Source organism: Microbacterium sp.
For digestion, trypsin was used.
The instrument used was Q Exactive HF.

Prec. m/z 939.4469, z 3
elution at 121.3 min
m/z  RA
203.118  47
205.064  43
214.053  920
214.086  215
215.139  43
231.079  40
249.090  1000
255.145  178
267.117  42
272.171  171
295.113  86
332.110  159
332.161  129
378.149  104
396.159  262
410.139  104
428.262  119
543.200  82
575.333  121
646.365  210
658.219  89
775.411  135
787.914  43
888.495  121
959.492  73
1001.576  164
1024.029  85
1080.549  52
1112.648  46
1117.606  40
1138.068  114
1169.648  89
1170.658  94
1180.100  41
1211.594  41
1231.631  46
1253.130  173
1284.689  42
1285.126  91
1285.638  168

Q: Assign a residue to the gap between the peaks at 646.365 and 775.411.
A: Measured gap 129.046 versus residue mass 129.043: a match to glutamate (E).

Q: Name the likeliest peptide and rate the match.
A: TM(+15.99)FM(+15.99)DLETLEWRDDILEAFGVPR (0.99)

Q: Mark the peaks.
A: 215.139 -> int. TL, 231.079 -> b2-H2O, 249.090 -> b2, 255.145 -> y2-NH3, 267.117 -> int. M(+15.99)F-CO, 272.171 -> y2, 295.113 -> int. M(+15.99)F, 332.161 -> b3-CH4SO, 378.149 -> b3-H2O, 396.159 -> b3, 410.139 -> int. FM(+15.99)D, 428.262 -> y4, 543.200 -> b4, 575.333 -> y5, 646.365 -> y6, 658.219 -> b5, 775.411 -> y7, 888.495 -> y8, 1001.576 -> y9, 1231.631 -> y11
Likely also present: SEDLPDAVREVLAHDGPALLDVVTER (3+, m/z 939.49): 332.110 -> b3, 1169.648 -> y11, 1211.594 -> b11, 1284.689 -> y12